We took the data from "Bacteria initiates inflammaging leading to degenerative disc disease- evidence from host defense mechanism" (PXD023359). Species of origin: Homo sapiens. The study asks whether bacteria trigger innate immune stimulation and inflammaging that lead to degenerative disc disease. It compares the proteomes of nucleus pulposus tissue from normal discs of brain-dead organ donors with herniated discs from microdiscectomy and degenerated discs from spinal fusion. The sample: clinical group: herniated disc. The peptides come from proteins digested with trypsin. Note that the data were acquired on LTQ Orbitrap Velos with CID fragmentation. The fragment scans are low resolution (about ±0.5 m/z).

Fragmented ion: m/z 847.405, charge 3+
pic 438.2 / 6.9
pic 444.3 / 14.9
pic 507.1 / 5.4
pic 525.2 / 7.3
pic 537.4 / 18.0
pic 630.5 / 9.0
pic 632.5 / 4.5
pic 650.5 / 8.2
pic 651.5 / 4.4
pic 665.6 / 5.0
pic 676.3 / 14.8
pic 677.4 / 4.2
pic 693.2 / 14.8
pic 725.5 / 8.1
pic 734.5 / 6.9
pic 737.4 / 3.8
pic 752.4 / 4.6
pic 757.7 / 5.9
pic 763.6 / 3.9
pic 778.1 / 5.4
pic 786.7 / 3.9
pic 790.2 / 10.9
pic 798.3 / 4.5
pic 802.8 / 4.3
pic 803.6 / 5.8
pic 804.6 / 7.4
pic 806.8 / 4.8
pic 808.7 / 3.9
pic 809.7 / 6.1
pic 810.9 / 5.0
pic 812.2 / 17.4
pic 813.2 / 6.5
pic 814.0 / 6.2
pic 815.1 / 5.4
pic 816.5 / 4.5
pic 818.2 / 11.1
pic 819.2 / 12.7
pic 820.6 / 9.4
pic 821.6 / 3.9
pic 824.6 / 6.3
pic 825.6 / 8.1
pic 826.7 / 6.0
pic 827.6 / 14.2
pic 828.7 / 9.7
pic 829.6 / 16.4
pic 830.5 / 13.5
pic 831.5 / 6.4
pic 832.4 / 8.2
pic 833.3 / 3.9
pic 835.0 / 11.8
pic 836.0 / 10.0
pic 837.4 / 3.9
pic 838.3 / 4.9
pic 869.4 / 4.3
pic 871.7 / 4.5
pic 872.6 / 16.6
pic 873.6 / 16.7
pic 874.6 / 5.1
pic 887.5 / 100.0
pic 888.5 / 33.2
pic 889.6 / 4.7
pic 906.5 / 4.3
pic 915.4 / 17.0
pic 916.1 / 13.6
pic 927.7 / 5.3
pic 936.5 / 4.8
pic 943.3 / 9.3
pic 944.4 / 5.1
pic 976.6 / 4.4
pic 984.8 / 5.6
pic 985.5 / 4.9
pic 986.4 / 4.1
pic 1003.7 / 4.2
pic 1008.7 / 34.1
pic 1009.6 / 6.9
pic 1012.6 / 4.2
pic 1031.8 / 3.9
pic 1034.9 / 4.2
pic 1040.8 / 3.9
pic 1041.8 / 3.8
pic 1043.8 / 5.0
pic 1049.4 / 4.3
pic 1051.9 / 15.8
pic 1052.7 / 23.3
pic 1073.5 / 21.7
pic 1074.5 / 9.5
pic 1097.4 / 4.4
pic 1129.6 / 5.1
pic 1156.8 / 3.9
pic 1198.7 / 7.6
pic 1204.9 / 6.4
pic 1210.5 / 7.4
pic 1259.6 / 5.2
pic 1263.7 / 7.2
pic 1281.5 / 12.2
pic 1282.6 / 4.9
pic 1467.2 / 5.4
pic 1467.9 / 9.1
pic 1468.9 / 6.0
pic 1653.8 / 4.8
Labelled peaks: y5 = 676.3, y6 = 790.2, y7 = 887.5, y7 2+ = 444.3, y8 = 1073.5, y8 2+ = 537.4, y9 = 1259.6, y9 2+ = 630.5, y15 2+ = 915.4, y16 2+ = 1008.7, y17 2+ = 1051.9, b5 = 438.2, b6 = 525.2, b8 = 812.2, b11 = 1097.4, b12 = 1210.5, b13 = 1281.5, b7-H2O = 693.2, b14-H2O 2+ = 725.5, b15-H2O 2+ = 818.2, b15 2+ or y13-H2O 2+ = 827.6, y5 isotope = 677.4, b8 isotope = 813.2, y7 isotope = 888.5, y8 isotope = 1074.5, b13 isotope = 1282.6
Hits:
1. EGT(-18.01)PASWTGDLLAWWPNPQEFR (more likely than not, 65%)
2. EGTPAS(-18.01)WTGDLLAWWPNPQEFR (less likely, 10%)
Positional isomers that this scan does not fully resolve.
Measured neutral mass: 2539.193 Da